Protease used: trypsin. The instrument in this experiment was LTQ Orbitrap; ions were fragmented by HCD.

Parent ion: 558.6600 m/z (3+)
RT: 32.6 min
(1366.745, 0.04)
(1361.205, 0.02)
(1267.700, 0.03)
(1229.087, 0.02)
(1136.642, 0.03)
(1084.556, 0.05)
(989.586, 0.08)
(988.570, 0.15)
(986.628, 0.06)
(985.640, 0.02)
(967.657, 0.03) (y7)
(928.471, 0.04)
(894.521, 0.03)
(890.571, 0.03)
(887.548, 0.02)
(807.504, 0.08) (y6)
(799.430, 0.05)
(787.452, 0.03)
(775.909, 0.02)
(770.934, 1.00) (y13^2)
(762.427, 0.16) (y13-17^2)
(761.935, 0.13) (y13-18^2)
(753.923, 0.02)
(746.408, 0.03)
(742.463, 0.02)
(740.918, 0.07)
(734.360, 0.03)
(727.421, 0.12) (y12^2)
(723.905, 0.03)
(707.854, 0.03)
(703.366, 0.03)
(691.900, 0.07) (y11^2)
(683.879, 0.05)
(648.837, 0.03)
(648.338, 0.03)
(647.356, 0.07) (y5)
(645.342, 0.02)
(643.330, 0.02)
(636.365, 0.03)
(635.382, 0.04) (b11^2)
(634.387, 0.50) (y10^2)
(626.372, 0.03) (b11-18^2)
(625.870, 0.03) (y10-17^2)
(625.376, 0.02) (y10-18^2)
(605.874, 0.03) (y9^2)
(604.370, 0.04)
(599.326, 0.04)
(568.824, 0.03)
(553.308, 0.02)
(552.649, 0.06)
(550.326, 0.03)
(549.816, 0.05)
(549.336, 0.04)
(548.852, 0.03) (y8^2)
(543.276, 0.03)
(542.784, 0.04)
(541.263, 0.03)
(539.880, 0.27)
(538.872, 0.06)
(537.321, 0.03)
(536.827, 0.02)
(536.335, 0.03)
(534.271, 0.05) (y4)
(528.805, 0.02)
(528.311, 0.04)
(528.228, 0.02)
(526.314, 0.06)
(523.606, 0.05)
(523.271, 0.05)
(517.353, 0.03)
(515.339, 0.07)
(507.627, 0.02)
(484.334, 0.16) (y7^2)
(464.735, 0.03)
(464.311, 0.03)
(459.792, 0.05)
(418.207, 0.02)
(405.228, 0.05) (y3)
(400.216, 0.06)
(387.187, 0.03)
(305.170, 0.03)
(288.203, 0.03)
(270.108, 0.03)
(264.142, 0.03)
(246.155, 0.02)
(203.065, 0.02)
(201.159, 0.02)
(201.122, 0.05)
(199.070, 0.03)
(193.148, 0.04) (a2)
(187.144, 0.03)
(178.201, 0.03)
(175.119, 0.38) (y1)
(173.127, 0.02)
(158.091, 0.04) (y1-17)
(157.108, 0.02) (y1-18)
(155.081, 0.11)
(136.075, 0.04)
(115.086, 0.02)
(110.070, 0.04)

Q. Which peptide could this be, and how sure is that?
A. (me2+4)-TSADGNEK(me2+4)K(me2+4)IEMVR
Posterior probability: 90%

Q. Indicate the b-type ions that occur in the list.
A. b11.

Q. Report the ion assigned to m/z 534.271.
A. The ion y4 accounts for m/z 534.271: the last 4 residues (EMVR), charge 1+.

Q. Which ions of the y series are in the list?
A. y1, y3, y4, y5, y6, y7, y8, y9, y10, y11, y12 and y13.

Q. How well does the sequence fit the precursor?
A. m/z calculated: 558.6597. Resulting error: +0.6 ppm.